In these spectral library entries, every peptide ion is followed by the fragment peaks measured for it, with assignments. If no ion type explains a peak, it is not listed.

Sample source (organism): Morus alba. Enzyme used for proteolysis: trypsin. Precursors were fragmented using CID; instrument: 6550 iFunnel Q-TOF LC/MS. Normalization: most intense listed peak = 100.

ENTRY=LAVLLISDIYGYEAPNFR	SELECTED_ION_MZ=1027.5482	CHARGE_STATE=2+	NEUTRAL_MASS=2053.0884
Product m/z  relative abundance  ion
86.094  62  L/I immonium
284.196  85  b3
340.260  24  internal LLI
369.285  37  a4
397.282  22  b4
510.365  94  b5
533.283  100  y4
604.319  75  y5
623.452  99  b6
733.360  25  y6
825.507  36  b8
829.411  32  y14^2
953.453  60  y8
1018.537  24  parent-H2O^2
1019.021  24  parent-NH3^2
1116.510  62  y9
1229.577  28  y10
1344.622  33  y11
1431.665  78  y12
1544.727  23  y13
$$$$
Confidence in the match: 99%